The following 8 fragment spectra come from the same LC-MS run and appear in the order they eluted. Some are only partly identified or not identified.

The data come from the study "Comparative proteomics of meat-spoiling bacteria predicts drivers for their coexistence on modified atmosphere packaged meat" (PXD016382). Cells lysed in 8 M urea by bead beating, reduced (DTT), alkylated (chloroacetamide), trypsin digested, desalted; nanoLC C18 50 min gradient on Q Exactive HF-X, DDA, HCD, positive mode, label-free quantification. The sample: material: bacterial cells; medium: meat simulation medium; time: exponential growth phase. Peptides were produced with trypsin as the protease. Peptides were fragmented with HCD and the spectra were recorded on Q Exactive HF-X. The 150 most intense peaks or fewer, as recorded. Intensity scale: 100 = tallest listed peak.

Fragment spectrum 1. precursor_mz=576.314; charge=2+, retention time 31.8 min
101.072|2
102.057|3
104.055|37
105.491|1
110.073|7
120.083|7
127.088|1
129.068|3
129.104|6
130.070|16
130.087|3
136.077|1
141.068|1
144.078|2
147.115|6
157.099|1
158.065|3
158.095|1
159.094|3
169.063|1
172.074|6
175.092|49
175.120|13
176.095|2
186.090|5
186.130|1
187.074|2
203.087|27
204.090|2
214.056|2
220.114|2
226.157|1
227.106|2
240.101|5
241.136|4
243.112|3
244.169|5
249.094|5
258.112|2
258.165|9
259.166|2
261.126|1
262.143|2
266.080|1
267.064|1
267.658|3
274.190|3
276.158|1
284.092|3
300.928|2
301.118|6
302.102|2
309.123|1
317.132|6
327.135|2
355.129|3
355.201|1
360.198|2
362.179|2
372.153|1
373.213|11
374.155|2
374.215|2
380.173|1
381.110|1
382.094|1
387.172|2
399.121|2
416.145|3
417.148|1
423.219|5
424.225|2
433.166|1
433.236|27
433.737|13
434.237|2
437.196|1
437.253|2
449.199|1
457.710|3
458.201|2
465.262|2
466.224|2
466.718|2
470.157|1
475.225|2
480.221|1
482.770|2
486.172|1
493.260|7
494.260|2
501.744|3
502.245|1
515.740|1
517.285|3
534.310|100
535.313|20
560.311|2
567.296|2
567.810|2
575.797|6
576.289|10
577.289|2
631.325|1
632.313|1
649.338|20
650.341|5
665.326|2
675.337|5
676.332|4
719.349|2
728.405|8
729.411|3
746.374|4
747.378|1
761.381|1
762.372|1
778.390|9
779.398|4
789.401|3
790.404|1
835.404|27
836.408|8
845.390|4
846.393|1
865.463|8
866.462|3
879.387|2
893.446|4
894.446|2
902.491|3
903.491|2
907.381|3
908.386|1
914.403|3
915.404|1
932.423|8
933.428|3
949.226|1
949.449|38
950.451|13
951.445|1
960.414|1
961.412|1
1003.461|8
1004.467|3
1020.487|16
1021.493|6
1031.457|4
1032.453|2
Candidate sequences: {"WVHGANIPEK via the M+1 peak": 0.85, "something else": 0.15}
Peaks accounted for: 102.06 (imm(E)) | 110.07 (imm(H)) | 129.10 (y1-H2O) | 130.09 (y1-NH3) | 147.12 (y1) | 159.09 (imm(W)) | 258.17 (a2) | 259.17 (a2 13C) | 276.16 (y2) | 355.20 (y3-H2O) | 373.21 (y3) | 374.22 (y3 13C) | 423.22 (b3) | 424.23 (b3 13C) | 433.24 (y8++) | 433.74 (y8++ 13C) | 434.24 (y8++ 13C2) | 482.77 (y9++) | 567.30 (precursor-NH3++) | 665.33 (b6) | 728.41 (y7) | 729.41 (y7 13C) | 761.38 (b7-NH3) | 865.46 (y8) | 866.46 (y8 13C)

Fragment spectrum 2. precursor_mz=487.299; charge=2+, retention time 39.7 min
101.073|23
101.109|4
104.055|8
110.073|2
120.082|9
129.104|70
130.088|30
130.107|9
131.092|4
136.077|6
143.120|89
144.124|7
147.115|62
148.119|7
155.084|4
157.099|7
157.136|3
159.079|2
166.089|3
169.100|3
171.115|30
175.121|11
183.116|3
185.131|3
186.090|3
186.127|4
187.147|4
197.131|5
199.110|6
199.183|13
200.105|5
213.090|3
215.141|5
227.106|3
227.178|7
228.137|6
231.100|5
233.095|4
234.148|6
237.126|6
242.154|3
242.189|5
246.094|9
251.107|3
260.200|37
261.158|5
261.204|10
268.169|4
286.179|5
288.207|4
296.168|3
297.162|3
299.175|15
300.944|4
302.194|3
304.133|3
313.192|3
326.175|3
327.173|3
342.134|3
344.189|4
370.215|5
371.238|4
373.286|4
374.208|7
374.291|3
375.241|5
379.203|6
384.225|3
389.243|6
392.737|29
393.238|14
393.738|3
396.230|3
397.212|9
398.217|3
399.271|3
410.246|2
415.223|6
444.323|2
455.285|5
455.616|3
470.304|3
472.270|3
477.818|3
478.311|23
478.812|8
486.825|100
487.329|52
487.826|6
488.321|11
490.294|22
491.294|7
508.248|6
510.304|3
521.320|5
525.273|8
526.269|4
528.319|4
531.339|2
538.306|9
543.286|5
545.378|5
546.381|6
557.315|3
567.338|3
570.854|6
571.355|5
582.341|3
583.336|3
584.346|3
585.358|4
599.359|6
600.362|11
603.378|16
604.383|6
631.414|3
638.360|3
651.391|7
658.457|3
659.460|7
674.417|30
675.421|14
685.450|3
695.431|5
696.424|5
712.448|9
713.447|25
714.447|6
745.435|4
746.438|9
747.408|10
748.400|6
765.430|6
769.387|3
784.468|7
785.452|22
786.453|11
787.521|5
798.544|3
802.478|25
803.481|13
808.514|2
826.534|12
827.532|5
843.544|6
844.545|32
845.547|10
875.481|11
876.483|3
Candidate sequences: {"AVQALTEIK via the M+1 peak": 0.99}
Peaks accounted for: 101.07 (imm(Q)) | 101.11 (imm(K)) | 129.10 (y1-H2O) | 130.09 (y1-NH3) | 130.11 (y1-H2O 13C) | 131.09 (y1-NH3 13C) | 143.12 (a2) | 144.12 (a2 13C) | 147.12 (y1) | 148.12 (y1 13C) | 157.14 (int. AL-CO) | 171.12 (b2) | 185.13 (int. AL) | 187.15 (int. LT-CO) | 197.13 (int. LT-H2O) | 200.11 (int. QA) | 213.09 (int. TE-H2O) | 215.14 (int. LT) | 228.14 (int. VQ) | 231.10 (int. TE) | 242.19 (y2-H2O) | 260.20 (y2) | 261.20 (y2 13C) | 268.17 (int. ALT-H2O) | 286.18 (int. ALT) | 299.18 (b3) | 302.19 (y5++) | 313.19 (int. QAL) | 326.18 (int. LTE-H2O) | 344.19 (int. LTE) | 370.22 (b4) | 389.24 (y3) | 392.74 (y7-H2O++) | 393.24 (y7-H2O++ 13C) | 393.74 (y7-H2O++ 13C2) | 415.22 (int. ALTE) | 490.29 (y4) | 491.29 (y4 13C) | 584.35 (b6) | 603.38 (y5) | 604.38 (y5 13C) | 674.42 (y6) | 675.42 (y6 13C) | 784.47 (y7-H2O) | 785.45 (y7-NH3) | 786.45 (y7-NH3 13C) | 802.48 (y7) | 803.48 (y7 13C)

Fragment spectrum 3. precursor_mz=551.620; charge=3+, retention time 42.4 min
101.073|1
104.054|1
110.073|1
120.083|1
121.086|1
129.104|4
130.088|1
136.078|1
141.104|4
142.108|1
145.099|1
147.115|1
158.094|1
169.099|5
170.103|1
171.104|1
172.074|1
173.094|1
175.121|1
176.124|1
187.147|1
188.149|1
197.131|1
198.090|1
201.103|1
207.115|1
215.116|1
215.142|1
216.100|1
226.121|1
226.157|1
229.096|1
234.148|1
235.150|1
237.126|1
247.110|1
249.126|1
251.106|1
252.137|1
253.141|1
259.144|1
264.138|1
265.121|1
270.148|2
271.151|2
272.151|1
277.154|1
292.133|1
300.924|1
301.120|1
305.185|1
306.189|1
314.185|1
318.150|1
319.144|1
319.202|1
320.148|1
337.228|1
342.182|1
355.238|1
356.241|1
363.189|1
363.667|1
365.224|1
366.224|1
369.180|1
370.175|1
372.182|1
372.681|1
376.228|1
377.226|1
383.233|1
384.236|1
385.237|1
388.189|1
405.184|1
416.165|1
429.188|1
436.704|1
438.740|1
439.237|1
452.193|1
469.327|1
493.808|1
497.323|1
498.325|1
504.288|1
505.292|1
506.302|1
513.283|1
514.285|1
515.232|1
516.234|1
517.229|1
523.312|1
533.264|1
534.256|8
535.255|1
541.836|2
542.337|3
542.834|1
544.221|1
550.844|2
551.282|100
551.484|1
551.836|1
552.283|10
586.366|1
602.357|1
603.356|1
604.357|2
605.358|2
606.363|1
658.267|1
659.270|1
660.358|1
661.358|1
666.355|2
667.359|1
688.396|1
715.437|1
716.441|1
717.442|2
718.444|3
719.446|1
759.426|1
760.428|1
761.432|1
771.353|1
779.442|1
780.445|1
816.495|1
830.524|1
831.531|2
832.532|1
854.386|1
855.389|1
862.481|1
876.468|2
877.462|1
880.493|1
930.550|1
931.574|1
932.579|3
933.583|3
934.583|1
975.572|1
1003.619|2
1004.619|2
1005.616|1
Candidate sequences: {"DYHQNITISM[Oxidation]ITAK via the M+2 peak": 0.90}
Peaks accounted for: 101.07 (imm(Q)) | 104.05 (imm(M)) | 110.07 (imm(H)) | 129.10 (y1-H2O) | 130.09 (y1-NH3) | 136.08 (imm(Y)) | 147.12 (y1) | 251.11 (a2) | 319.20 (y3) | 416.17 (b3) | 436.70 (b7++) | 544.22 (b4) | 602.36 (y6-CH4SO) | 603.36 (y6-CH4SO 13C) | 604.36 (y6-CH4SO 13C2) | 658.27 (b5) | 659.27 (b5 13C) | 666.36 (y6) | 667.36 (y6 13C) | 771.35 (b6) | 779.44 (y7) | 780.45 (y7 13C) | 816.50 (y8-CH4SO) | 854.39 (b7-H2O) | 855.39 (b7-H2O 13C) | 862.48 (y8-H2O) | 880.49 (y8) | 975.57 (y9-H2O)

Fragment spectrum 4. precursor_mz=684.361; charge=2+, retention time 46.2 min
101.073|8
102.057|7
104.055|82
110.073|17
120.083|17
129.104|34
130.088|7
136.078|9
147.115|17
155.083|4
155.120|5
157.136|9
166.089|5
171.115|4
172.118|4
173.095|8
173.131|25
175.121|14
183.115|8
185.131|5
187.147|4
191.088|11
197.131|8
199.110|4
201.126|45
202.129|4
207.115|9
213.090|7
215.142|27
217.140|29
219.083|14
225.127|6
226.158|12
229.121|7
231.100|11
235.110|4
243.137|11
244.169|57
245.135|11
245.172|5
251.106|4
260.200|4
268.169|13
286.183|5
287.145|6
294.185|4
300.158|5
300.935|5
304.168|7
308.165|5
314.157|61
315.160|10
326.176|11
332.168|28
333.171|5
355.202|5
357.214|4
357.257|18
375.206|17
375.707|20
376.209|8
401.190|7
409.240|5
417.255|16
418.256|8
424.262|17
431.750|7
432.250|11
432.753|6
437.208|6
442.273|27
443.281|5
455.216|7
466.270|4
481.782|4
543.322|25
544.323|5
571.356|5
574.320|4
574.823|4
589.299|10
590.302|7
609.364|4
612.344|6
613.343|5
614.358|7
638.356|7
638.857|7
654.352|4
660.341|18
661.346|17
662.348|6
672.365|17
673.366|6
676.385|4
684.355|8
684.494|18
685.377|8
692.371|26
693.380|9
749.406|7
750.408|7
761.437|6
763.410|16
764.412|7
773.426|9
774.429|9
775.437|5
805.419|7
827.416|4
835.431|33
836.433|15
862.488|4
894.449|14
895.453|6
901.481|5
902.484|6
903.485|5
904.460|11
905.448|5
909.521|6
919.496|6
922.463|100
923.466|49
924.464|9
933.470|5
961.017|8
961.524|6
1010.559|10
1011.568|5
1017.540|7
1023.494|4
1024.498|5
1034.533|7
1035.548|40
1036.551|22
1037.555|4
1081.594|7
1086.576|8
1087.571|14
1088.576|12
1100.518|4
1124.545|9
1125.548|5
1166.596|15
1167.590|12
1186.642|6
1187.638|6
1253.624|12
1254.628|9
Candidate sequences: {"LSMLSYETPTPK via the M+1 peak": 0.99}
Peaks accounted for: 102.06 (imm(E)) | 104.06 (imm(M)) | 129.10 (y1-H2O) | 130.09 (y1-NH3) | 136.08 (imm(Y)) | 147.12 (y1) | 171.12 (int. TP-CO) | 173.13 (a2) | 183.12 (b2-H2O) | 191.09 (int. SM-CO) | 199.11 (int. TP) | 201.13 (b2) | 202.13 (b2 13C) | 213.09 (int. ET-H2O) | 217.14 (int. ML-CO) | 219.08 (int. SM) | 226.16 (y2-H2O) | 231.10 (int. ET) | 244.17 (y2) | 245.14 (int. ML) | 245.17 (y2 13C) | 251.11 (int. SY) | 300.16 (int. TPT) | 314.16 (b3-H2O) | 315.16 (b3-H2O 13C) | 332.17 (b3) | 333.17 (b3 13C) | 424.26 (y4-H2O) | 442.27 (y4) | 543.32 (y5) | 544.32 (y5 13C) | 654.35 (y6-H2O) | 672.37 (y6) | 673.37 (y6 13C) | 835.43 (y7) | 836.43 (y7 13C) | 904.46 (y8-H2O) | 922.46 (y8) | 923.47 (y8 13C) | 924.46 (y8 13C2) | 1017.54 (y9-H2O) | 1035.55 (y9) | 1036.55 (y9 13C) | 1037.56 (y9 13C2) | 1166.60 (y10) | 1167.59 (y10 13C) | 1253.62 (y11) | 1254.63 (y11 13C)

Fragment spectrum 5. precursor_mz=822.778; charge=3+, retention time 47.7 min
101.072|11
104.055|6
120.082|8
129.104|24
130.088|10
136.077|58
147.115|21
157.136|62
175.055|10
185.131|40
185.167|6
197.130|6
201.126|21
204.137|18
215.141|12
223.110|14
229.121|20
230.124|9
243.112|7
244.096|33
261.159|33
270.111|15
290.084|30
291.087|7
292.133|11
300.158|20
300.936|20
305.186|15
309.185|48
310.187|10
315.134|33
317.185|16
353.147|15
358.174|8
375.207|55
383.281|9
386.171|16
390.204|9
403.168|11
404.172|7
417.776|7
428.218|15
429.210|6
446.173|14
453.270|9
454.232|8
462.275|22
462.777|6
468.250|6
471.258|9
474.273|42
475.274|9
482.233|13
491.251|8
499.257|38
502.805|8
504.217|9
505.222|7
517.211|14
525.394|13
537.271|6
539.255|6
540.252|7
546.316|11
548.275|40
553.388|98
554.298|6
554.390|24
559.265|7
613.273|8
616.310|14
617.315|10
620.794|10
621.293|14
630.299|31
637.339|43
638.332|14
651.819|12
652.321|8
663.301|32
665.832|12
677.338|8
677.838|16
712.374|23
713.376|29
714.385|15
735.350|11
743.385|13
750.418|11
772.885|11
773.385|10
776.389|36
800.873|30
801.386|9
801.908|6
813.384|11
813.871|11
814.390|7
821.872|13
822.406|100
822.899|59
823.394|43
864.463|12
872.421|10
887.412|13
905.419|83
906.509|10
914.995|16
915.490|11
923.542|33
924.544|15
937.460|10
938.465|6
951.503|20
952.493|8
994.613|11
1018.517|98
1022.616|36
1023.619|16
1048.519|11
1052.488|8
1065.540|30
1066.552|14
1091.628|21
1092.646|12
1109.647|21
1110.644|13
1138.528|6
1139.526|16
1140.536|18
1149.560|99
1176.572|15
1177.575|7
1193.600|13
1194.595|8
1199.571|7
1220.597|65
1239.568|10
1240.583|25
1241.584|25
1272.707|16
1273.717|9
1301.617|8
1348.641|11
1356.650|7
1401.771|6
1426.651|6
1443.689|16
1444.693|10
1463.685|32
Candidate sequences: {"RIIGLPGDTVSYQNSNLYVNNK via the M+1 peak": 0.99}
Peaks accounted for: 101.07 (imm(Q)) | 129.10 (y1-H2O) | 130.09 (y1-NH3) | 136.08 (imm(Y)) | 147.12 (y1) | 261.16 (y2) | 270.11 (int. PGD) | 358.17 (y3-NH3) | 375.21 (y3) | 383.28 (b3) | 453.27 (b9-H2O++) | 462.28 (b9++) | 462.78 (b9++ 13C) | 474.27 (y4) | 475.27 (y4 13C) | 502.81 (b10-H2O++) | 525.39 (a5) | 546.32 (b11-H2O++) | 553.39 (b5) | 554.39 (b5 13C) | 637.34 (y5) | 750.42 (y6) | 864.46 (y7) | 906.51 (b9-NH3) | 915.00 (b17++) | 915.49 (b17++ 13C) | 923.54 (b9) | 924.54 (b9 13C) | 951.50 (y8) | 994.61 (a10) | 1022.62 (b10) | 1023.62 (b10 13C) | 1048.52 (y9-NH3) | 1065.54 (y9) | 1066.55 (y9 13C) | 1091.63 (b11-H2O) | 1109.65 (b11) | 1110.64 (b11 13C) | 1176.57 (y10-NH3) | 1177.58 (y10-NH3 13C) | 1193.60 (y10) | 1194.60 (y10 13C) | 1272.71 (b12) | 1273.72 (b12 13C) | 1443.69 (y12) | 1444.69 (y12 13C)

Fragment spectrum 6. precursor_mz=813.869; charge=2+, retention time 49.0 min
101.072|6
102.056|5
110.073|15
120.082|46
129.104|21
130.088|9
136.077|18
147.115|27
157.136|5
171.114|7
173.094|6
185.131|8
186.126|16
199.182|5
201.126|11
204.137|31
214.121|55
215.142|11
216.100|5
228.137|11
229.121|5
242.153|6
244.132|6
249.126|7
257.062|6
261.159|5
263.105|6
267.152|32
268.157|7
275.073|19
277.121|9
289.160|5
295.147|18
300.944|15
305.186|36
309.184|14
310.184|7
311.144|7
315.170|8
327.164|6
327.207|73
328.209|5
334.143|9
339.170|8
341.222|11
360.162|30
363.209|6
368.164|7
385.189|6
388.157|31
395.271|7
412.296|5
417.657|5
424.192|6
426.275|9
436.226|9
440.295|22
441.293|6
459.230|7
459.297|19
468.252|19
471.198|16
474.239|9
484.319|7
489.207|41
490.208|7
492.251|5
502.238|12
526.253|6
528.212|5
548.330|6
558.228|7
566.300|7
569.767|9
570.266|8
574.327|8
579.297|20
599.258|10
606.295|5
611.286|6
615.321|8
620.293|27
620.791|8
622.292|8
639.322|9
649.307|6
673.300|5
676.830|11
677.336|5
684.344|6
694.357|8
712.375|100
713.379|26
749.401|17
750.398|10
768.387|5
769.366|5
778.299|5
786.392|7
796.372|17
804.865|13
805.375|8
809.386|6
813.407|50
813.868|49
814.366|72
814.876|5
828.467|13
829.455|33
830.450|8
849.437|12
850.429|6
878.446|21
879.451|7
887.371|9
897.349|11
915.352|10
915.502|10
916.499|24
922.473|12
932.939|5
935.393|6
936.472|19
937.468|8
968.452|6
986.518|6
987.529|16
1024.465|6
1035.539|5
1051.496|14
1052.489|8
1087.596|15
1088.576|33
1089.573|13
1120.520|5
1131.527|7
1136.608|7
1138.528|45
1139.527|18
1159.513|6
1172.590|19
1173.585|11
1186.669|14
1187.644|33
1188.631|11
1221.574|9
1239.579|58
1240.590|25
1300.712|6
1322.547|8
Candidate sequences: {"[Formyl]-MDITSDSHPFYTGK": 0.80, "something else": 0.20}
Peaks accounted for: 110.07 (imm(H)) | 120.08 (imm(F)) | 129.10 (y1-H2O) | 130.09 (y1-NH3) | 136.08 (imm(Y)) | 147.12 (y1) | 186.13 (y2-H2O) | 201.13 (int. DI-CO) | 204.14 (y2) | 215.14 (int. IT) | 229.12 (int. DI) | 257.06 (b2-H2O) | 275.07 (b2) | 305.19 (y3) | 311.14 (int. FY) | 360.16 (a3) | 388.16 (b3) | 468.25 (y4) | 471.20 (b4-H2O) | 489.21 (b4) | 490.21 (b4 13C) | 526.25 (y9++) | 558.23 (b5-H2O) | 569.77 (y10++) | 570.27 (y10++ 13C) | 611.29 (y11-H2O++) | 615.32 (y5) | 620.29 (y11++) | 620.79 (y11++ 13C) | 676.83 (y12++) | 677.34 (y12++ 13C) | 694.36 (y6-H2O) | 712.38 (y6) | 713.38 (y6 13C) | 778.30 (b7) | 804.87 (precursor-H2O++) | 813.87 (precursor++) | 814.37 (precursor++ 13C) | 849.44 (y7) | 897.35 (b8-H2O) | 936.47 (y8) | 937.47 (y8 13C) | 1051.50 (y9) | 1120.52 (y10-H2O) | 1138.53 (y10) | 1139.53 (y10 13C) | 1221.57 (y11-H2O) | 1239.58 (y11) | 1240.59 (y11 13C) | 1322.55 (b11)

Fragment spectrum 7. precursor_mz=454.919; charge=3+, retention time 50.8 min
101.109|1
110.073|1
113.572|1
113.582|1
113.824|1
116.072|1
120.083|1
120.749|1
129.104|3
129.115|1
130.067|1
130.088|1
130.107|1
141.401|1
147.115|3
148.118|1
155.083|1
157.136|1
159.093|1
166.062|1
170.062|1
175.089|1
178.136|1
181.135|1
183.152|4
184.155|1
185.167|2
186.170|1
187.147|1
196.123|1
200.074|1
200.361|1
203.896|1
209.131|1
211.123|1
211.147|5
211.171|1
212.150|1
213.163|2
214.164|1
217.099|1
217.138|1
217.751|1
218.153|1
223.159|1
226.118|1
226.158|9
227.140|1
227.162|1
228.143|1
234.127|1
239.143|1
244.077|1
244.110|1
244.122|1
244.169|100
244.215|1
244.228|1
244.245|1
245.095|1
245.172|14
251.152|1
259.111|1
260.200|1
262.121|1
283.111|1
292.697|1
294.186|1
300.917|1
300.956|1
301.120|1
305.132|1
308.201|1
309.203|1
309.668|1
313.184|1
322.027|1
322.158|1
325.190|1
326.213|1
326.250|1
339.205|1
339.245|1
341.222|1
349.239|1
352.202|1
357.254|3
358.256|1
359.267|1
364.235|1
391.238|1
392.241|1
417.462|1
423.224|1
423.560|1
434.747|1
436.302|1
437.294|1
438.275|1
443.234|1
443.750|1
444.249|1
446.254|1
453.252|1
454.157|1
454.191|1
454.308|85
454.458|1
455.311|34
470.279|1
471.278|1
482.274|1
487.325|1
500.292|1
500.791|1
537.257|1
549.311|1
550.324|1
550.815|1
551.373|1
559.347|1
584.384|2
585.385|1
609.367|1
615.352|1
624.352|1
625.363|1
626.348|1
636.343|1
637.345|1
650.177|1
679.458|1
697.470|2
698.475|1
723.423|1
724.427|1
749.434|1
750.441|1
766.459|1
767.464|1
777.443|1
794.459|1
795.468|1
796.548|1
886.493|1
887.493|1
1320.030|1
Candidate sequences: unknown

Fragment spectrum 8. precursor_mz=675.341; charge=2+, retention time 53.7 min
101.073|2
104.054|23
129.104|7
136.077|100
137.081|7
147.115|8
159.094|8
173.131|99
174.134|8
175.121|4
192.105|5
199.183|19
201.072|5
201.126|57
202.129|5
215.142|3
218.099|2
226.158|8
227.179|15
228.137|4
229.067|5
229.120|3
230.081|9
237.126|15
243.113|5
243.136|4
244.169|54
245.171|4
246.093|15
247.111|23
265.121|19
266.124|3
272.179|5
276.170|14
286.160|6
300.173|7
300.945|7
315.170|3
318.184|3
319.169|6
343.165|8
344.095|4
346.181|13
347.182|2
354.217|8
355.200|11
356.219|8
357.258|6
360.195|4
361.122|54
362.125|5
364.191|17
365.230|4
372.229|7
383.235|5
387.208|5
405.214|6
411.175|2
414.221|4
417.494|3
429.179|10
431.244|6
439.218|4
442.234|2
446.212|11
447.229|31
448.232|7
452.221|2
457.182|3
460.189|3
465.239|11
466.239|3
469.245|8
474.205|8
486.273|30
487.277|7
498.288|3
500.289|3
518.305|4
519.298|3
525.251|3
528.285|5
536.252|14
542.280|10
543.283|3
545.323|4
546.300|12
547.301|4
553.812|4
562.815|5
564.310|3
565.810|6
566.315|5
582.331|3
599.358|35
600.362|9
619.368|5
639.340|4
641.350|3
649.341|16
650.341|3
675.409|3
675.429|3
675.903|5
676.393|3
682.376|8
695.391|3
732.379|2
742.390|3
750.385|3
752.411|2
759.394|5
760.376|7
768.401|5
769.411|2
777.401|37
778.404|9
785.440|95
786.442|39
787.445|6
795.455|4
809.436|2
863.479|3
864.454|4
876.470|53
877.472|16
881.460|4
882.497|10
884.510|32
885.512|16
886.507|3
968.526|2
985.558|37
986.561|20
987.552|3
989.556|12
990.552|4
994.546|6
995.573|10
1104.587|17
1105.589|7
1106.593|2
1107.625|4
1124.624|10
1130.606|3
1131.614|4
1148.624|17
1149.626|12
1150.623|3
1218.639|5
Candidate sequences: {"MNDIVQIMETR": 0.99}
Peaks accounted for: 101.07 (imm(Q)) | 104.05 (imm(M)) | 175.12 (y1) | 218.10 (a2) | 229.07 (b2-NH3) | 246.09 (b2) | 276.17 (y2) | 343.17 (int. NDI) | 344.10 (b3-NH3) | 361.12 (b3) | 362.13 (b3 13C) | 405.21 (y3) | 442.23 (int. NDIV) | 446.21 (a4) | 457.18 (b4-NH3) | 474.21 (b4) | 486.27 (y8-H2O++) | 536.25 (y4) | 649.34 (y5) | 650.34 (y5 13C) | 759.39 (y6-H2O) | 760.38 (y6-NH3) | 777.40 (y6) | 778.40 (y6 13C) | 876.47 (y7) | 877.47 (y7 13C) | 989.56 (y8) | 990.55 (y8 13C) | 1104.59 (y9) | 1105.59 (y9 13C) | 1106.59 (y9 13C2) | 1218.64 (y10)